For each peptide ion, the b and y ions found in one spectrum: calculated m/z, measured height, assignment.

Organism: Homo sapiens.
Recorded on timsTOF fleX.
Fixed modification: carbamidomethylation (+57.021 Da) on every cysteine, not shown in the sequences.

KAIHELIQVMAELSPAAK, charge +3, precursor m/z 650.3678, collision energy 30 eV
386.240 44 y4+
393.721 93 y8++
450.282 38 b4+
467.279 51 b8++
516.814 35 b9++
579.325 17 b5+
582.334 44 b10++
586.356 51 y6+
617.852 41 b11++
682.374 34 b12++
692.409 34 b6+
715.398 58 y7+
786.436 100 y8+
805.493 8 b7+
875.482 42 y16++
917.476 39 y9+
933.552 26 b8+
1016.544 33 y10+
1032.620 52 b9+
1144.603 6 y11+
1163.661 39 b10+

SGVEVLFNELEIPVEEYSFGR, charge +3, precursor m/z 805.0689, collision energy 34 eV
244.129 34 b3+
373.172 11 b4+
379.209 14 y3+
444.198 23 y7++
466.241 24 y4+
472.240 15 b5+
542.259 100 y9++
585.324 13 b6+
598.801 28 y10++
629.304 11 y5+
719.864 15 y12++
732.393 7 b7+
758.347 10 y6+
841.407 16 y14++
846.436 11 b8+
887.389 14 y7+
914.941 19 y15++
971.483 11 y16++
975.478 15 b9+
986.458 9 y8+
1083.510 73 y9+
1085.539 14 y18++
1088.562 9 b10+
1196.595 14 y10+
1217.605 12 b11+
1325.637 6 y11+
1330.689 6 b12+

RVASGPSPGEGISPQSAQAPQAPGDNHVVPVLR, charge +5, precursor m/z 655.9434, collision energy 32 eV
471.267 17 b5+
568.320 22 b6+
583.393 14 y5+
601.836 100 y11++
655.352 61 b7+
682.461 34 y6+
749.910 71 y14++
785.428 43 y15++
819.520 44 y7+
928.492 63 y18++
938.469 25 b10+
995.490 24 b11+
1202.664 20 y11+
1401.760 44 y13+

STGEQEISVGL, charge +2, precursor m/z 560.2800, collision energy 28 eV
288.192 70 y3+
375.224 79 y4+
503.210 89 b5+
632.252 100 b6+
745.336 41 b7+
832.368 60 b8+
931.437 82 b9+
988.458 36 b10+

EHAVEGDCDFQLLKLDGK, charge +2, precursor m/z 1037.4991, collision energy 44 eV
432.245 80 y4+
566.257 84 b5+
673.424 100 y6+
738.305 59 b7+
1160.431 27 b10+
1508.741 22 y13+

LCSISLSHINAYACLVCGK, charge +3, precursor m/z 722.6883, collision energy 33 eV
274.122 73 b2+
361.154 33 b3+
364.165 69 y3+
449.726 100 b8++
463.233 27 y4+
474.238 52 b4+
506.268 65 b9++
521.246 47 y9++
561.270 58 b5+
563.290 90 b10++
576.317 49 y5+
598.808 57 b11++
674.354 44 b6+
680.340 55 b12++
703.339 87 y12++
736.348 23 y6+
746.855 35 y13++
803.397 66 y14++
807.385 45 y7+
846.913 98 y15++
898.445 62 b8+
903.456 40 y16++
946.971 90 y17++
970.448 38 y8+
1026.987 77 y18++
1041.486 29 y9+
1155.529 57 y10+
1405.672 39 y12+
1430.710 46 b13+

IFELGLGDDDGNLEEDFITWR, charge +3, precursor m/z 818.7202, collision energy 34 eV
261.160 47 b2+
361.198 44 y2+
390.202 91 b3+
419.216 76 y6++
462.246 86 y3+
503.286 58 b4+
560.308 48 b5+
575.330 49 y4+
604.801 51 y9++
661.822 17 y10++
673.392 36 b6+
722.398 47 y5+
730.413 41 b7+
837.425 63 y6+
845.440 41 b8+
891.384 86 y15++
960.467 33 b9+
966.468 85 y7+
976.437 81 y17++
1032.979 71 y18++
1075.494 58 b10+
1095.510 100 y8+
1097.500 45 y19++
1132.516 12 b11+
1208.595 17 y9+
1246.559 27 b12+
1359.643 27 b13+
1379.659 47 y11+

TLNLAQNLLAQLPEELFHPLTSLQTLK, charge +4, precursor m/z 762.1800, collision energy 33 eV
329.182 35 b3+
442.266 34 b4+
489.303 9 y4+
513.303 30 b5+
641.362 23 b6+
755.405 34 b7+
828.454 29 y14++
868.489 45 b8+
876.980 100 y15++
933.522 26 y16++
981.573 23 b9+
997.552 26 y17++
1000.604 19 y9+
1033.070 26 y18++
1052.610 14 b10+
1089.612 31 y19++
1180.668 11 b11+
1203.176 30 y21++

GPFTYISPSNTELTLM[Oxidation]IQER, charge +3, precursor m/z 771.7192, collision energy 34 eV
302.150 24 b3+
304.162 29 y2+
346.673 60 y5++
403.198 39 b4+
432.220 34 y3+
510.281 53 y8++
545.304 64 y4+
566.261 40 b5+
625.326 32 y10++
679.345 60 b6+
682.348 58 y11++
692.340 82 y5+
766.377 14 b7+
774.390 41 y13++
805.424 41 y6+
817.906 41 y14++
863.430 35 b8+
874.448 42 y15++
906.471 100 y7+
955.980 55 y16++
1006.504 31 y17++
1019.555 31 y8+
1080.038 47 y18++
1148.598 19 y9+
1165.552 39 b11+
1294.595 12 b12+
1407.679 29 b13+
1508.727 6 b14+

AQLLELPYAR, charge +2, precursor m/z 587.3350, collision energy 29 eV
313.187 51 b3+
506.272 90 y4+
555.314 65 b5+
619.356 25 y5+
668.398 69 b6+
748.399 72 y6+
765.451 100 b7+
861.483 75 y7+
974.567 73 y8+

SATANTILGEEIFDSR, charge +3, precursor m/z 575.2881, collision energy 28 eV
262.151 28 y2+
331.161 29 b4+
377.178 32 y3+
445.204 31 b5+
476.722 59 y8++
524.246 33 y4+
533.264 100 y9++
546.252 55 b6+
637.330 45 y5+
640.330 74 y11++
659.336 37 b7+
766.373 46 y6+
772.420 39 b8+
829.441 33 b9+
895.416 43 y7+
952.437 65 y8+
1065.521 28 y9+
1200.611 31 b12+

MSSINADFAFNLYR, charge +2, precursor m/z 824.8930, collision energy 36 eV
306.112 56 b3+
338.182 47 y2+
419.196 58 b4+
451.266 85 y3+
533.239 48 b5+
565.309 52 y4+
604.276 56 b6+
712.378 63 y5+
719.303 40 b7+
783.415 78 y6+
866.371 92 b8+
930.483 100 y7+
937.408 21 b9+
1045.510 58 y8+
1116.547 71 y9+
1230.590 79 y10+
1343.674 35 y11+
1430.706 64 y12+
1474.667 13 b13+

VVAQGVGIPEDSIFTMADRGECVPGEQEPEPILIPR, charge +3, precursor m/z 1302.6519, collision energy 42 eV
385.256 23 y3+
611.351 39 b7+
708.477 35 y6+
724.435 100 b8+
1038.531 40 y18++
1065.557 29 b11+
1591.760 21 y28++

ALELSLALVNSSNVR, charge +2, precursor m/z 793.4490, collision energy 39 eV
274.187 10 y2+
314.171 16 b3+
427.255 22 b4+
475.262 25 y4+
514.287 20 b5+
562.294 4 y5+
627.371 18 b6+
676.337 51 y6+
698.408 49 b7+
775.406 100 y7+
811.492 41 b8+
888.490 35 y8+
910.561 16 b9+
959.527 31 y9+
1072.611 27 y10+
1111.636 3 b11+
1159.643 17 y11+